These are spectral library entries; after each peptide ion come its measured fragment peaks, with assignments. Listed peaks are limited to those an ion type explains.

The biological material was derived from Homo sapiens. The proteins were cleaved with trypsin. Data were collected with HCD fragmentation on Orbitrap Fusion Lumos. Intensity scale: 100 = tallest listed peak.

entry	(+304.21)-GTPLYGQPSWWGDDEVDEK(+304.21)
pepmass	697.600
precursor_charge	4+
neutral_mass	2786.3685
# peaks
Masse 136.08 Int. 63 [immonium Y]
Masse 159.09 Int. 31 [immonium W]
Masse 217.08 Int. 8 [int. DE-CO]
Masse 221.09 Int. 5 [int. YG]
Masse 245.08 Int. 10 [int. DE]
Masse 281.68 Int. 4 [y2-H2O++]
Masse 305.21 Int. 10 [intact tag]
Masse 349.15 Int. 8 [int. YGQ]
Masse 353.16 Int. 14 [int. PSW-H2O]
Masse 362.24 Int. 5 [b1]
Masse 371.17 Int. 9 [int. PSW]
Masse 445.27 Int. 8 [b2-H2O]
Masse 451.32 Int. 77 [y1]
Masse 463.28 Int. 47 [b2]
Masse 474.16 Int. 6 [int. WGDD]
Masse 557.25 Int. 4 [int. PSWW]
Masse 562.35 Int. 10 [y2-H2O]
Masse 580.36 Int. 37 [y2]
Masse 645.43 Int. 13 [a4]
Masse 673.42 Int. 100 [b4]
Masse 677.38 Int. 7 [y3-H2O]
Masse 695.39 Int. 73 [y3]
Masse 729.30 Int. 5 [int. PSWWGD]
Masse 794.46 Int. 14 [y4]
Masse 808.49 Int. 7 [a5]
Masse 836.48 Int. 23 [b5]
Masse 883.91 Int. 4 [y12++]
Masse 893.50 Int. 15 [b6]
Masse 993.57 Int. 10 [a7]
Masse 1021.56 Int. 53 [b7]
Masse 1187.64 Int. 4 [b9-H2O]
Masse 1205.65 Int. 4 [b9]
Masse 1210.57 Int. 12 [y8]
Masse 1396.65 Int. 4 [y9]
Confidence: 0.99